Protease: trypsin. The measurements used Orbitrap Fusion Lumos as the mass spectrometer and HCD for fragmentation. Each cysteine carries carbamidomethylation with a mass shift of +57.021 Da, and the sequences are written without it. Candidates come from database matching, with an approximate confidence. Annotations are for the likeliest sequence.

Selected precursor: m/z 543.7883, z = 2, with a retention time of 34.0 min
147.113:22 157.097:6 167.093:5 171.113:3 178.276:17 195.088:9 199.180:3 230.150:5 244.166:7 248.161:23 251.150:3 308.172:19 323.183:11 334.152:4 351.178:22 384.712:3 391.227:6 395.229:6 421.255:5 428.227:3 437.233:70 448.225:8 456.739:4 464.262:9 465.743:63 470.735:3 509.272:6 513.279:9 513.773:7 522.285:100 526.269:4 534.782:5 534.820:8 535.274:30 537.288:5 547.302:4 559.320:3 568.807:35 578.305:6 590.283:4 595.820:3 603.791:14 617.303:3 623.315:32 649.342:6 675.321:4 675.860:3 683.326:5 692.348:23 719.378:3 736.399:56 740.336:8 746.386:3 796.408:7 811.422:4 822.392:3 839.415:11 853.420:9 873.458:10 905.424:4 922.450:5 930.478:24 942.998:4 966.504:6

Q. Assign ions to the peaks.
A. 147.113 = y(1); 248.161 = y(2); 395.229 = y(3); 509.272 = y(4); 623.315 = y(5); 736.399 = y(6); 873.458 = y(7); 437.233 = y(7)^2+; 930.478 = y(8); 465.743 = y(8)^2+; 157.097 = b(1); 351.178 = b(3); 464.262 = b(4); 578.305 = b(5); 692.348 = b(6); 839.415 = b(7); 470.735 = b(8)^2+; 230.150 = y(2)-H2O; 719.378 = y(6)-NH3; 428.227 = y(7)-H2O^2+; 456.739 = y(8)-H2O^2+; 675.321 = b(6)-NH3; 822.392 = b(7)-NH3; 922.450 = b(8)-H2O; 323.183 = a(3); 811.422 = a(7); 534.782 = parent-H2O^2+; 535.274 = parent-NH3^2+; 167.093 = GH-CO internal; 195.088 = GH internal; 251.150 = HL internal; 308.172 = GHL internal

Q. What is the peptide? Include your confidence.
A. (+43.01)-LGHLNNFTK (prob. 0.85)

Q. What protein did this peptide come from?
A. Rapamycin-insensitive companion of mTOR (RICTOR, Q6R327, Homo sapiens), residues 57 to 65; number of other genes with the same peptide: 1.

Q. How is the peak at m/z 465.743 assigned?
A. Peak at m/z 465.743, assigned y(8)^2+: the last 8 residues (GHLNNFTK), charge 2+.